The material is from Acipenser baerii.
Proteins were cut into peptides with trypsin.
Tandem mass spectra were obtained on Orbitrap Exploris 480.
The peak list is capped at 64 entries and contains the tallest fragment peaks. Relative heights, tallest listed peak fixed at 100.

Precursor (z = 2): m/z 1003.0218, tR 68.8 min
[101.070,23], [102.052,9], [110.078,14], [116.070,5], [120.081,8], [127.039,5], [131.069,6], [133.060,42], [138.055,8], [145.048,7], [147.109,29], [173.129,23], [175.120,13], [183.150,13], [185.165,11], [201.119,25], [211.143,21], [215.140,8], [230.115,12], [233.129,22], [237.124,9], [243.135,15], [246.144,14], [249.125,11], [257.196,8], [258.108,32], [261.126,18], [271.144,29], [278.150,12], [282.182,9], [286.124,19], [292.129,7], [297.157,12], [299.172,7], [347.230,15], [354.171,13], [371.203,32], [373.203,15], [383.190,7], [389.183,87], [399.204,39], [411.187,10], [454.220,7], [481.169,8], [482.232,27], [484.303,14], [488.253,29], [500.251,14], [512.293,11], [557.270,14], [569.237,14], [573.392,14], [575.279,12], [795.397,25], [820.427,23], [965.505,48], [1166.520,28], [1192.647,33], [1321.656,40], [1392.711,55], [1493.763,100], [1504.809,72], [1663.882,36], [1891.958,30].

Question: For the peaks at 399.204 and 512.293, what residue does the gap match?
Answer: Measured gap 113.089 versus residue mass 113.084: a match to leucine or isoleucine (L/I).

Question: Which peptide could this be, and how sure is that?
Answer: LPMGITAENLAVQYEISR, very strong

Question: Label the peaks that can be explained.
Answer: y13+ (1493.763), y12+ (1392.711), y8+ (965.505), y11+ (1321.656), b4+ (399.204), y15+ (1663.882), y10+ (1192.647), y17+ (1891.958), y6+ (795.397), Q immonium (101.070), b2+ (211.143), PMG internal (286.124), PMGIT internal (500.251), a2+ (183.150), y1+ (175.120), b5+ (512.293), NLA internal (299.172)

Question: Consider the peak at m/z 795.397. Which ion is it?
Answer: m/z 795.397 is identified as y6+, representing the last 6 residues (QYEISR), charge 1+.